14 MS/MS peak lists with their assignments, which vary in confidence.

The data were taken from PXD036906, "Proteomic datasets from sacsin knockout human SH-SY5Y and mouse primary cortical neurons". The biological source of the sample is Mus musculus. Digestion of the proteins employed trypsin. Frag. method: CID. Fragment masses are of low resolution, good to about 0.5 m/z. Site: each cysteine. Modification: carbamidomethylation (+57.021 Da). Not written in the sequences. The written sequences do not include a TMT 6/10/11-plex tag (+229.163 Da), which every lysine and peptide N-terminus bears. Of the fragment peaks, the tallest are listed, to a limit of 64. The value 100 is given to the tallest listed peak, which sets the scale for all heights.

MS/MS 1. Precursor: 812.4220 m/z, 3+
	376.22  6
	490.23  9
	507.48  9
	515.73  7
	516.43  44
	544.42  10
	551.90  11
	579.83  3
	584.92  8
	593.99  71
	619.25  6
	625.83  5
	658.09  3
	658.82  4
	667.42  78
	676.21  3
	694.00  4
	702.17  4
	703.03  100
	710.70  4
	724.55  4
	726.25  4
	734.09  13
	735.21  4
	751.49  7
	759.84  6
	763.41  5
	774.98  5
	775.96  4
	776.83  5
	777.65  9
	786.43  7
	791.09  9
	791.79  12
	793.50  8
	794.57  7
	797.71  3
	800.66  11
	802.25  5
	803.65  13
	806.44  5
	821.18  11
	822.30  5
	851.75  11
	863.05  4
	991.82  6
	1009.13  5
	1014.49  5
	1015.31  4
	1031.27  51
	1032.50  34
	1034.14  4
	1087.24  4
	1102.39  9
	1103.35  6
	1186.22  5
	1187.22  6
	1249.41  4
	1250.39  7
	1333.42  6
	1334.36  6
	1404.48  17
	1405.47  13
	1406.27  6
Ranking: {"TVMDEGPQVFAPLSDENK": "99%"}
Mods: only the fixed ones
Formula: C101[13C]8H173N23[15N]2O35S
Precursor neutral mass: 2434.244 Da
Assignments: 376.22 [y1], 490.23 [y2], 619.25 [y3], 734.09 [y4], 821.18 [y5], 1031.27 [y7], 516.43 [y7^2+], 1102.39 [y8], 551.90 [y8^2+], 1249.41 [y9], 676.21 [b4], 1087.24 [b8], 593.99 [b9^2+], 1333.42 [b10], 667.42 [b10^2+], 1404.48 [b11], 703.03 [b11^2+], 851.75 [b14^2+], 735.21 [y4 M+1], 822.30 [y5 M+1], 1103.35 [y8 M+1], 1334.36 [b10 M+1], 1405.47 [b11 M+1]

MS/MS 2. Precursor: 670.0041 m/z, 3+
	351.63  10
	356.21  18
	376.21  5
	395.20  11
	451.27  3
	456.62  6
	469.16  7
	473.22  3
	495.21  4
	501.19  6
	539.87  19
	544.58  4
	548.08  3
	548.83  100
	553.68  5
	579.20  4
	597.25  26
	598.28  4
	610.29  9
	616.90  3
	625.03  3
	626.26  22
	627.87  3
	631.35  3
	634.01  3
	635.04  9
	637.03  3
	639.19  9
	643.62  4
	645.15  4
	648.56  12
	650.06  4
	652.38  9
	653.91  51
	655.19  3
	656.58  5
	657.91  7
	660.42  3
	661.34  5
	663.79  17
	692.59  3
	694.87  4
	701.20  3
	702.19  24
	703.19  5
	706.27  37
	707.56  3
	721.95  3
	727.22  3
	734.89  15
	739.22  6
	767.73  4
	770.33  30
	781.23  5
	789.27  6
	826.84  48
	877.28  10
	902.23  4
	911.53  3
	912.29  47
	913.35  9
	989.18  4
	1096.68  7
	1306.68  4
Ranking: {"SWQDSSVSYAAGALTVH": "90%"}
Mods: only the fixed ones
Formula: C86[13C]4H135N22[15N]O29
Precursor neutral mass: 2006.990 Da
Assignments: 356.21 [y3], 469.16 [y4], 597.25 [y6], 739.22 [y8], 495.21 [y10^2+], 631.35 [b3], 553.68 [b8^2+], 635.04 [b9^2+], 706.27 [b11^2+], 734.89 [b12^2+], 770.33 [b13^2+], 826.84 [b14^2+], 877.28 [b15^2+], 451.27 [y4-H2O], 626.26 [b9-H2O^2+], 598.28 [y6 M+1]

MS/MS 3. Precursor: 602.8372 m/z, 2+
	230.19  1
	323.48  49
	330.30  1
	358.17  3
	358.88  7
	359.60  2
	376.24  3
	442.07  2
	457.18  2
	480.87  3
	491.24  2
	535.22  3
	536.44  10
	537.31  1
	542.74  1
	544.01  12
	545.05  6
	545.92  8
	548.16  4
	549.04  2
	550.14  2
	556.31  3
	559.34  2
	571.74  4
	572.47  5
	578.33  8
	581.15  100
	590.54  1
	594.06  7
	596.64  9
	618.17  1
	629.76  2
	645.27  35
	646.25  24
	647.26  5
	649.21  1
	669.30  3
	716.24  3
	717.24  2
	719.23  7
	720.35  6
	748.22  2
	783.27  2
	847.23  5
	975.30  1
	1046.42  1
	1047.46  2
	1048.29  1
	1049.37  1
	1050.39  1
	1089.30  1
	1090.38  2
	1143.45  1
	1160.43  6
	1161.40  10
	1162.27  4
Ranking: {"QVVLNCSR": "90%"}
Mods: only the fixed ones
Formula: C47[13C]4H90N15[15N]O15S
Precursor neutral mass: 1203.660 Da
Assignments: 536.44 [y4], 748.22 [y6], 847.23 [y7], 358.17 [b1], 556.31 [b3], 669.30 [b4], 537.31 [y4 M+1]

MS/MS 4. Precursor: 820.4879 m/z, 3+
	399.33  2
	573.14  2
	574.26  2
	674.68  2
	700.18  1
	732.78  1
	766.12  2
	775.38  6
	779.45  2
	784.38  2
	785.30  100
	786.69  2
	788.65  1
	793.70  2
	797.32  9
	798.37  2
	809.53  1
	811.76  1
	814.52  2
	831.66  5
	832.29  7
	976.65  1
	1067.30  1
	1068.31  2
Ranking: {"SKFDELVASNLPPNLK": "90%"}
Mods: only the fixed ones
Formula: C104[13C]12H190N23[15N]3O31
Precursor neutral mass: 2458.442 Da
Assignments: 797.32 [y5], 399.33 [y5^2+], 775.38 [b10^2+], 832.29 [b11^2+], 798.37 [y5 M+1]

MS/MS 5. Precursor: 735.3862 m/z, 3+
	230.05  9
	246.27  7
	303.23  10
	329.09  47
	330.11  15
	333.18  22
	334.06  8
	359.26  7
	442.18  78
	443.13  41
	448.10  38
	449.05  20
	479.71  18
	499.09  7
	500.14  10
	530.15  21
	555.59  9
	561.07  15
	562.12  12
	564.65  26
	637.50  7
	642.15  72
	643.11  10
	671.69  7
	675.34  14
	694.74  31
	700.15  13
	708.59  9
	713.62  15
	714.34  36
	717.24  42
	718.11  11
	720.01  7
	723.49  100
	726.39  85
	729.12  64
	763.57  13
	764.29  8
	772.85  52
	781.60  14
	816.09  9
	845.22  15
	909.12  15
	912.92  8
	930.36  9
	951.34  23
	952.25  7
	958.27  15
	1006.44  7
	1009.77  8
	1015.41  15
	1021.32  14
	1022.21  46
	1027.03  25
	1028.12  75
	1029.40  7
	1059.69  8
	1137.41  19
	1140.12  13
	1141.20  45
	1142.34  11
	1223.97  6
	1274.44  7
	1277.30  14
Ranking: {"SSSLIQLTSQNSSPNQQR": "99%"}
Mods: only the fixed ones
Formula: C87[13C]4H155N28[15N]O34
Precursor neutral mass: 2203.137 Da
Assignments: 303.23 [y2], 642.15 [y5], 729.12 [y6], 816.09 [y7], 930.36 [y8], 717.24 [b5], 359.26 [b5^2+], 845.22 [b6], 958.27 [b7], 1274.44 [b10], 694.74 [b11^2+], 781.60 [b13^2+], 951.34 [b16^2+], 1015.41 [b17^2+], 772.85 [b13-H2O^2+], 1006.44 [b17-H2O^2+], 530.15 [y9^2+ or b8^2+], 643.11 [y5 M+1], 718.11 [b5 M+1]

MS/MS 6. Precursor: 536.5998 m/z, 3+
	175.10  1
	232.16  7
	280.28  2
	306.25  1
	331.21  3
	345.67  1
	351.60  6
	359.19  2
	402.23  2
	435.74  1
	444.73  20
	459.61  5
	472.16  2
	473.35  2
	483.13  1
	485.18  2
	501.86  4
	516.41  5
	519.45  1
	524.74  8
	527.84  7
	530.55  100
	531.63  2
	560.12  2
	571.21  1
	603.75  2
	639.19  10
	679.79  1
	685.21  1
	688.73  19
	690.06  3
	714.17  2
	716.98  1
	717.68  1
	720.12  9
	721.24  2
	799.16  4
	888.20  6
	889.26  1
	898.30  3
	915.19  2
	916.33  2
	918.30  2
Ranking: {"GSVSCPTCQAVGR": "99%"}
Mods: only the fixed ones
Formula: C61[13C]4H111N20[15N]O22S2
Precursor neutral mass: 1606.778 Da
Assignments: 232.16 [y2], 331.21 [y3], 402.23 [y4], 690.06 [y6], 888.20 [y8], 444.73 [y8^2+], 524.74 [y9^2+], 473.35 [b3], 560.12 [b4], 720.12 [b5], 918.30 [b7], 459.61 [b7^2+], 639.19 [b10^2+], 688.73 [b11^2+], 721.24 [b5 M+1], 889.26 [y8 M+1]

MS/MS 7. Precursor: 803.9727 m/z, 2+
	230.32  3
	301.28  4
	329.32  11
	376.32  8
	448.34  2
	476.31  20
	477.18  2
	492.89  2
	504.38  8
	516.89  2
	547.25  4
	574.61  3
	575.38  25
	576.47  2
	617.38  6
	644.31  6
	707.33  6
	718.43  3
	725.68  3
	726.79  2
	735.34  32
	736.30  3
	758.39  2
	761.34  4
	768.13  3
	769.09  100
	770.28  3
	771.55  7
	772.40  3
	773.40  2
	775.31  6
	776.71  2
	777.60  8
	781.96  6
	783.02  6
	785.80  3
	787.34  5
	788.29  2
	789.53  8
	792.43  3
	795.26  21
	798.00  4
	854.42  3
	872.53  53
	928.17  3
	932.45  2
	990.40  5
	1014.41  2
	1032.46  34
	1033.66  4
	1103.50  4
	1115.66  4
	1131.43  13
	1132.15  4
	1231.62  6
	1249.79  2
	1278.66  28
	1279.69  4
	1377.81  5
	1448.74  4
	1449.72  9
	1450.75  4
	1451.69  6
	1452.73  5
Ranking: {"VFVCPGTLQK": "99%"}
Mods: only the fixed ones
Formula: C68[13C]8H125N15[15N]2O18S
Precursor neutral mass: 1605.931 Da
Assignments: 376.32 [y1], 504.38 [y2], 617.38 [y3], 718.43 [y4], 872.53 [y6], 1032.46 [y7], 1131.43 [y8], 1278.66 [y9], 329.32 [b1], 476.31 [b2], 575.38 [b3], 735.34 [b4], 990.40 [b7], 1103.50 [b8], 1231.62 [b9], 758.39 [y5-NH3], 854.42 [y6-H2O], 301.28 [a1], 448.34 [a2], 547.25 [a3], 707.33 [a4], 795.26 [precursor-H2O^2+], 477.18 [b2 M+1], 576.47 [b3 M+1], 736.30 [b4 M+1], 1279.69 [y9 M+1]

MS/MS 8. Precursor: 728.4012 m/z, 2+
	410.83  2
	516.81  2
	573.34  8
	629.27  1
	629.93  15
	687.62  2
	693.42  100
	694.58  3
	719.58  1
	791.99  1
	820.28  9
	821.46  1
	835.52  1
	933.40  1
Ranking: {"QWTFNYVLR": "60%", "anything else": "40%"}
Precursor neutral mass: 1454.788 Da
Assignments: no assignments

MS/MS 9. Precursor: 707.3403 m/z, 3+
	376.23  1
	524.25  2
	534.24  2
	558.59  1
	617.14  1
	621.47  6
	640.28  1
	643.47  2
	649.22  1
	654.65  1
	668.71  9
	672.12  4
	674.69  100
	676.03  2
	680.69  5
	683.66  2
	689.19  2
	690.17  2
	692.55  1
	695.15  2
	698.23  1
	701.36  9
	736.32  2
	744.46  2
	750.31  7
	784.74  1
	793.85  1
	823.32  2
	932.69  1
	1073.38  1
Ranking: {"S(ph)VHREESYSDSGTK": "85%", "SVHREES(ph)YSDSGTK": "10%"}
Mods: phosphorylation on S1
Formula: C80[13C]8H141N22[15N]2O34P
Precursor neutral mass: 2118.999 Da
Assignments (best match): 621.47 [y4], 823.32 [y6], 750.31 [b10^2+], 674.69 [precursor-H3PO4^3+]

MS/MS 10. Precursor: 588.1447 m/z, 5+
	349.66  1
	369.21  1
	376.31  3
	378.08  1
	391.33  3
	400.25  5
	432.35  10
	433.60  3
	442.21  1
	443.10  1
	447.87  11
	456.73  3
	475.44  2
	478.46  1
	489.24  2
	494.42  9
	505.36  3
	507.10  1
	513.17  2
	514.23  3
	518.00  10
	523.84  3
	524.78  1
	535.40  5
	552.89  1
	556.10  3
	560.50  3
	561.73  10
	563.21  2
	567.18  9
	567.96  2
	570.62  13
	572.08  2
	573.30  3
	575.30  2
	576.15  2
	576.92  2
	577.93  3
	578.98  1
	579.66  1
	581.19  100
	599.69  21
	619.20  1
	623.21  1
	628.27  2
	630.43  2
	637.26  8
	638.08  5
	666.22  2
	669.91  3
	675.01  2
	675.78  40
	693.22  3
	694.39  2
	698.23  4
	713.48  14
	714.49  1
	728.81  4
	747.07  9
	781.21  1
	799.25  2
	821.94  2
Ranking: {"VLAGQTLDINMAGEPKPNRPK": "99%"}
Mods: only the fixed ones
Formula: C121[13C]12H225N32[15N]3O36S
Precursor neutral mass: 2935.687 Da
Assignments: 376.31 [y1], 561.73 [y11^3+], 675.78 [y14^3+], 713.48 [y15^3+], 599.69 [y6^2+ or y12^3+]

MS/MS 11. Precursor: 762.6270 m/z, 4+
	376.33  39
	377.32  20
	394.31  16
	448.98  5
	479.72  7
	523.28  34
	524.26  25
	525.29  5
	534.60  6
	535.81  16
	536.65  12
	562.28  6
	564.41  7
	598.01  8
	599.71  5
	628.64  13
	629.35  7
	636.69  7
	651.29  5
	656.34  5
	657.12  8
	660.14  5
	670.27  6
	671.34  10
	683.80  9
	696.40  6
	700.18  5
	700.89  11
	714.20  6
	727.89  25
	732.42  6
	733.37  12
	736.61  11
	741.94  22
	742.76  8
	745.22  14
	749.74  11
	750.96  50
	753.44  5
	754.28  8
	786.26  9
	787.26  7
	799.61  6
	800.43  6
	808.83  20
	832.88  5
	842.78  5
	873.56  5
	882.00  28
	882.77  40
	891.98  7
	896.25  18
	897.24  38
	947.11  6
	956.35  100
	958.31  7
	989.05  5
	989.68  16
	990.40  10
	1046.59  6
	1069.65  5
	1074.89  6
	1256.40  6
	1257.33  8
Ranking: {"FFTCTAIGEPESIDWYNPQGEK": "90%"}
Mods: only the fixed ones
Formula: C133[13C]8H205N29[15N]2O42S
Precursor neutral mass: 3046.479 Da
Assignments: 376.33 [y1], 562.28 [y3], 394.31 [y5^2+], 896.25 [y13^2+], 989.68 [y15^2+], 535.81 [b7^2+], 741.94 [b11^2+]

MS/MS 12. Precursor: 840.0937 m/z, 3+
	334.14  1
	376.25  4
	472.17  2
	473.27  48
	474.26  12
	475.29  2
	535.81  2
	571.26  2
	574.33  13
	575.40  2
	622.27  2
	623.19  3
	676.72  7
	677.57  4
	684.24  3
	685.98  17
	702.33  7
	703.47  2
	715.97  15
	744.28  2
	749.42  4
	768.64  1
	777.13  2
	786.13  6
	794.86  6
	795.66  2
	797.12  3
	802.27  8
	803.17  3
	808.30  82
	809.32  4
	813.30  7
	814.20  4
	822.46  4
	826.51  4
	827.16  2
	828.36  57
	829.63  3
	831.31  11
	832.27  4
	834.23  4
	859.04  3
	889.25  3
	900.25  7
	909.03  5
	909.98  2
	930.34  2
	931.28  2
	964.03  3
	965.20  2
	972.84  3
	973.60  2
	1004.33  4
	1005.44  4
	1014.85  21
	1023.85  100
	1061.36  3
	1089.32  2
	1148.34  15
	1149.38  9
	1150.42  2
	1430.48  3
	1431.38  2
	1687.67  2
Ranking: {"TEENVSDGSPNAGTVEQTPK": "99%"}
Mods: only the fixed ones
Formula: C99[13C]8H174N26[15N]2O41
Precursor neutral mass: 2517.259 Da
Assignments: 376.25 [y1], 473.27 [y2], 574.33 [y3], 702.33 [y4], 831.31 [y5], 685.98 [y11^2+], 859.04 [y15^2+], 802.27 [b5], 889.25 [b6], 1004.33 [b7], 1061.36 [b8], 1148.34 [b9], 623.19 [b10^2+], 1430.48 [b12], 715.97 [b12^2+], 744.28 [b13^2+], 794.86 [b14^2+], 1687.67 [b15], 972.84 [b17^2+], 1023.85 [b18^2+], 684.24 [y4-H2O], 813.30 [y5-H2O], 676.72 [y11-H2O^2+], 964.03 [b17-H2O^2+], 1014.85 [b18-H2O^2+ or b18-NH3^2+], 834.23 [precursor-H2O^3+], 474.26 [y2 M+1], 575.40 [y3 M+1], 703.47 [y4 M+1], 803.17 [b5 M+1], 814.20 [y5-H2O M+1], 832.27 [y5 M+1], 1149.38 [b9 M+1], 1431.38 [b12 M+1]

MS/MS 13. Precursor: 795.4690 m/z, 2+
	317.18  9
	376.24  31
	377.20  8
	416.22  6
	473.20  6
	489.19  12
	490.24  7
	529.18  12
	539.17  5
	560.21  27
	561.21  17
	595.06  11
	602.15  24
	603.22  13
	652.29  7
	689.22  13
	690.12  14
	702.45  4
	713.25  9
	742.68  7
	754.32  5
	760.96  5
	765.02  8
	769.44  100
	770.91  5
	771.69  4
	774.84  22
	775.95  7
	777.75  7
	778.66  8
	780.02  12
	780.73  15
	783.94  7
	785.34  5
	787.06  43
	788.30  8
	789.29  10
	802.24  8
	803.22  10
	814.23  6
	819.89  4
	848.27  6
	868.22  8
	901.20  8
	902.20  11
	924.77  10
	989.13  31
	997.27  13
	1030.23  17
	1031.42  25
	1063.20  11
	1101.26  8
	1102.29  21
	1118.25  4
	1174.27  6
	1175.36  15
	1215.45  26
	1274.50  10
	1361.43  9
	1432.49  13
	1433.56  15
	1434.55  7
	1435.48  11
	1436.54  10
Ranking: {"SVGEWLEAIK": "99%"}
Mods: only the fixed ones
Formula: C68[13C]8H122N14[15N]2O20
Precursor neutral mass: 1588.923 Da
Assignments: 376.24 [y1], 489.19 [y2], 560.21 [y3], 689.22 [y4], 802.24 [y5], 317.18 [b1], 416.22 [b2], 473.20 [b3], 602.15 [b4], 788.30 [b5], 901.20 [b6], 1030.23 [b7], 785.34 [y5-NH3], 377.20 [y1 M+1]

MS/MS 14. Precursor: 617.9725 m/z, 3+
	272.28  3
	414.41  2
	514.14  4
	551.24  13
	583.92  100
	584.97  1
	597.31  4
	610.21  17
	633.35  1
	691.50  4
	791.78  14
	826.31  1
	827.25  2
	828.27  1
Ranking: {"SVTDQEHPAADAEPR": "90%"}
Mods: only the fixed ones
Formula: C74[13C]4H123N22[15N]O29
Precursor neutral mass: 1850.896 Da
Assignments: 272.28 [y2], 826.31 [y8], 514.14 [b7^2+]